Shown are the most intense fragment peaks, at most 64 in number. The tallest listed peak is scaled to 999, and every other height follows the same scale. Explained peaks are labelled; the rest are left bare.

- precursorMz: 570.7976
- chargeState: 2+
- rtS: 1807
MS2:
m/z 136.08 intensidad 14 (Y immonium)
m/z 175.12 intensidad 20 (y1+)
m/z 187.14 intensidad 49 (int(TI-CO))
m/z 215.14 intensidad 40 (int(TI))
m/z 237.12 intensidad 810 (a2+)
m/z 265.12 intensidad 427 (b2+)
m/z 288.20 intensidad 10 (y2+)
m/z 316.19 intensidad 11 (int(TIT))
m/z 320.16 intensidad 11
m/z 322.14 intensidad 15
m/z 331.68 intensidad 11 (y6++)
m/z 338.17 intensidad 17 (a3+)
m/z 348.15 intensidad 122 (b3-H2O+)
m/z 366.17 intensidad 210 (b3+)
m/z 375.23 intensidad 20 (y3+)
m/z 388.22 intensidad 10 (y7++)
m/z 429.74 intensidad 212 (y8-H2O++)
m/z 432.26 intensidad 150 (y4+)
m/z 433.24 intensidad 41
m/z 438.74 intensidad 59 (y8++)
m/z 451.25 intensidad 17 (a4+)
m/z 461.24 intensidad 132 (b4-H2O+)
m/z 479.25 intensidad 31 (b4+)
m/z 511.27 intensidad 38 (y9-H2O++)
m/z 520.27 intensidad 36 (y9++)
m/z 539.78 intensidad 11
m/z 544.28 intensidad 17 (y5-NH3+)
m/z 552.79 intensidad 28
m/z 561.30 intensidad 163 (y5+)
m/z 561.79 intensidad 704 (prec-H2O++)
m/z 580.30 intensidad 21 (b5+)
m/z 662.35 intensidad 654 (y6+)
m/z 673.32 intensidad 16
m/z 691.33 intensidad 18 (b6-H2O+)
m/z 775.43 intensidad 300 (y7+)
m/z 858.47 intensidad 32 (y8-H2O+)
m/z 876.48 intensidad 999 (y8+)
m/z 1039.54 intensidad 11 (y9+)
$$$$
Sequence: TYTITEGSLR (confidence 0.99)
Precursor mass error: -1.4 ppm
Intensity explained: 98%
Stretches of unproven order: none

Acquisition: Conditions of this sample: run type: standard. Which fragmentation method? HCD. Origin: chemical peptide synthesis.